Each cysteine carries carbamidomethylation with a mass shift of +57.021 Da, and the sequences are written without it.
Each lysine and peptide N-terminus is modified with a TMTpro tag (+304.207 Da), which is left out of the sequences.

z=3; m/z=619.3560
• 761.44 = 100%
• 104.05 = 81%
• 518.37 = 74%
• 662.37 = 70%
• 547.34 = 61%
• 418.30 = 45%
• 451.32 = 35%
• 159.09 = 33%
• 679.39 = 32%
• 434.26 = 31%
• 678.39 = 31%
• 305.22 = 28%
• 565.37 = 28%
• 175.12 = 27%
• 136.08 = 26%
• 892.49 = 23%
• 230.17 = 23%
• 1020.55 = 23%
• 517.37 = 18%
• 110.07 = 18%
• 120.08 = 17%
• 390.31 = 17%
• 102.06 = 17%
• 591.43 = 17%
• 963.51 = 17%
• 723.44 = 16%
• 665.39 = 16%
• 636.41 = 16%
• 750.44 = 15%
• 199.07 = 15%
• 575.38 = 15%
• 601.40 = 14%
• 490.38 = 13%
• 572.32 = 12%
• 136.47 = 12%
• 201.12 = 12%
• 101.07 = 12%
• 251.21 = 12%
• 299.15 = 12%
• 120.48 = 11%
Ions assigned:
451.32  y1 +K
565.37  y2 +N
636.41  y3 +A
723.44  y4 +S
418.30  b1 +I
547.34  b2 +E
662.37  b3 +D
761.44  b4 +V
892.49  b5 +M
963.51  b6 +A
1020.55  b7 +G
390.31  a1
201.12  int(LS)
102.06  E immonium
104.05  M immonium
305.22  tag ion
Shortlist:
1. IEDVMAGLSANK (confidence 0.99)
Chemical formula: C68[13C]14H140N16[15N]4O25S; Precursor mass error: +4.9 ppm; Explained intensity: 54%; Backbone bonds with an ion: 11 of 11; Species: Mus musculus; Neutral mass: 1855.046 Da; Residues the ladder does not order: none

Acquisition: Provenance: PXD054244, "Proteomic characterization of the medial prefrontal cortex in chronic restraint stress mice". Derived from Mus musculus. The sample: material: medial prefrontal cortex. Cleavage enzyme: trypsin. Acquisition instrument: Orbitrap Fusion Lumos.